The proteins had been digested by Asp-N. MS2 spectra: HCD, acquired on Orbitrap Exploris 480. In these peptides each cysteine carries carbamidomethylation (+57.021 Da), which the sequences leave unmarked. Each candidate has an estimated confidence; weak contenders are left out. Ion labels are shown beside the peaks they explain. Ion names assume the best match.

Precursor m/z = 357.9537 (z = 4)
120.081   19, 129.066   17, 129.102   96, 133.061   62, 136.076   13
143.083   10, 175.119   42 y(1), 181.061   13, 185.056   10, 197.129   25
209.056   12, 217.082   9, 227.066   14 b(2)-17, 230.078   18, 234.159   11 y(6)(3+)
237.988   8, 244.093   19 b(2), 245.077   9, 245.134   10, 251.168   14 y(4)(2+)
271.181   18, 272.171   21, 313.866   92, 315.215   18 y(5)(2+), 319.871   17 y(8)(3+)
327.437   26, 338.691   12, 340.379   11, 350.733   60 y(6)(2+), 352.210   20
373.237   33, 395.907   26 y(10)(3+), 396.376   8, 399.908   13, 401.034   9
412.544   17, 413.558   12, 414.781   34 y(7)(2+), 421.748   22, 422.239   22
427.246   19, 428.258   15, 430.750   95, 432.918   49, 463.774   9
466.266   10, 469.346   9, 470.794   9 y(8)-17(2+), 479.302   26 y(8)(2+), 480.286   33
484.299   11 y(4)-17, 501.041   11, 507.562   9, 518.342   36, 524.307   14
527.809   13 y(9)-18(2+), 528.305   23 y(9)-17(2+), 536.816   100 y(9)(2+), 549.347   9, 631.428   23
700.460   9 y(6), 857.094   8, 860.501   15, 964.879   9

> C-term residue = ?
Arginine, written R.

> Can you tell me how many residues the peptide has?
Its length is 12 residues.

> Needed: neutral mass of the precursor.
Evaluating 4 × (m/z − 1.00728) gives 1427.786 Da.

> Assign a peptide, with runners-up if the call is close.
DQIDEKAKAVRR - firm, 99%

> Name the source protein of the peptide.
Baculoviral IAP repeat-containing protein 5 (LOC113494845, A0A7E5VLD9), residues 122 to 133.

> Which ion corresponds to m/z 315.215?
The signal at m/z 315.215 is annotated y(5)(2+): the last 5 residues (KAVRR), charge 2+.

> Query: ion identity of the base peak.
The ion observed at m/z 536.816 is y(9)(2+). It represents the last 9 residues (DEKAKAVRR), charge 2+.

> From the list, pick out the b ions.
b2.